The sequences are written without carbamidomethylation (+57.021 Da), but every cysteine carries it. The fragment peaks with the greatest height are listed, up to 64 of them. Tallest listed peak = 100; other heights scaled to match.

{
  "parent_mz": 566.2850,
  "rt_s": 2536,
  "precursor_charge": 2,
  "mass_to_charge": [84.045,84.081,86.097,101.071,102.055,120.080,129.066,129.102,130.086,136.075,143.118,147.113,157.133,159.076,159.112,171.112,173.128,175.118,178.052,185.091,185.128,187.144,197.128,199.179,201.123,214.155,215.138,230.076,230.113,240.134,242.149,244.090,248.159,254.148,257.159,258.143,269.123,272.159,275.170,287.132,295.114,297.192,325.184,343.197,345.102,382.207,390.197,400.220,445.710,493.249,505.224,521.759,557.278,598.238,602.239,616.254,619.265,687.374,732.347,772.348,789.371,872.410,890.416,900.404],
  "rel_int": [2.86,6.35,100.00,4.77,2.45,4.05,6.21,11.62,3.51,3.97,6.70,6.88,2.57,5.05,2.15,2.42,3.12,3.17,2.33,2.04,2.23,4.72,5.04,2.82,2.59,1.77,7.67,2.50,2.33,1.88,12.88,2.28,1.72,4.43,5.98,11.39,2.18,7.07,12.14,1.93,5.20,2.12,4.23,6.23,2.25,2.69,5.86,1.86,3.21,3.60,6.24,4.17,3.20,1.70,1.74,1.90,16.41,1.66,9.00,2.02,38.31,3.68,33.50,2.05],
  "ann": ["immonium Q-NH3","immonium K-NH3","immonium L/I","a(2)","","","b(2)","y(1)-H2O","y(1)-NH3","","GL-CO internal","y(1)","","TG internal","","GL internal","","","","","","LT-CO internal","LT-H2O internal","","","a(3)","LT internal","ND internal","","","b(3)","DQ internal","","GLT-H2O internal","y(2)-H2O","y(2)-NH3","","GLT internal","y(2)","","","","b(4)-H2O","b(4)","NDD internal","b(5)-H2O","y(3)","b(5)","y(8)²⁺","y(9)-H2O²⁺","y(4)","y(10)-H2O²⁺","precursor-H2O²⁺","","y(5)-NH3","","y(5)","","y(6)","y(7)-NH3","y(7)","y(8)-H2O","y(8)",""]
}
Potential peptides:
#1 AGLTGLNDDQK (99%)
Calculated monoisotopic mass: 1130.5568 Da | Error: -1.2 ppm | Intensity explained: 87% | Cleavages seen: 9 of 10 | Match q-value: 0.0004 | Measured neutral mass: 1130.555 Da | Order taken from the database: A1-G2

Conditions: Sample details: organism: bacterioplankton community (unclassified bacteria); material: seawater, 0.2-3 µm filter fraction (free-living bacteria); setting: coastal North Sea, 1 m depth, spring phytoplankton bloom; time: sampling day 7; time of day: 9 pm (late); fraction: gel slice 19. Digestion was done with trypsin. The measurements used Q Exactive as the mass spectrometer and HCD for fragmentation.